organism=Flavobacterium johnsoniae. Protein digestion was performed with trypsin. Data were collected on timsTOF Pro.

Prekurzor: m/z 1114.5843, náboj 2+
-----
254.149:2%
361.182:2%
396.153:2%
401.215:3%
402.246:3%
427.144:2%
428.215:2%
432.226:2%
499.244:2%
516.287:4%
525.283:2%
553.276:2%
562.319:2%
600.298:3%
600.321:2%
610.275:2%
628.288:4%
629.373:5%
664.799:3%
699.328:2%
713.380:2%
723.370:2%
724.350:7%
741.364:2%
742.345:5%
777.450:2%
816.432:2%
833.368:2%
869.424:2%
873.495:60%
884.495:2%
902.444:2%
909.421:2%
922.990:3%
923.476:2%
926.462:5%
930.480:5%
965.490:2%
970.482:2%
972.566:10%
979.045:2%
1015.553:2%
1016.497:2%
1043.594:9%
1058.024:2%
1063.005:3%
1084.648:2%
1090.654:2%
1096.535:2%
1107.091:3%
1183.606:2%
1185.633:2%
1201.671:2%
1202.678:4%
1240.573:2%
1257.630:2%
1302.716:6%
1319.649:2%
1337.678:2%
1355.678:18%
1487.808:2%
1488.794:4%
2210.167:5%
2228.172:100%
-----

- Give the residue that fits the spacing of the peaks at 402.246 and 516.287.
  Peak-to-peak difference 114.041; matches asparagine (N), residue mass 114.043.

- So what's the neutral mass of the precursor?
  2227.154 Da, from (m/z − 1.00728) × 2.

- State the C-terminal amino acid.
  Residue: arginine (R).

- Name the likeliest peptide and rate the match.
  1. AEALNELGQTSAAVPFLNQVR, very high, 99%

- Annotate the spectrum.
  {"402.246": "y3", "428.215": "internal EALN", "499.244": "b5", "516.287": "y4", "600.298": "a6", "610.275": "b6-H2O", "628.288": "b6", "629.373": "y5", "713.380": "a7", "723.370": "b7-H2O", "724.350": "b7-NH3", "741.364": "b7", "873.495": "y7", "909.421": "b9-NH3", "926.462": "b9", "972.566": "y8", "979.045": "y18++", "1043.594": "y9", "1096.535": "b11-H2O", "1201.671": "y11", "1302.716": "y12", "1337.678": "b14-H2O", "1355.678": "b14", "1487.808": "y14", "2228.172": "p"}

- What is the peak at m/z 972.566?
  m/z 972.566 is due to y8, that is, the last 8 residues (VPFLNQVR), charge 1+.

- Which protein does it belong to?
  Starch-binding associating with outer membrane (SAMN05444388_10451, A0A1M5M536), residues 383 to 403.

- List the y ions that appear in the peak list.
  y3, y4, y5, y7, y8, y9, y11, y12, y14 and y18.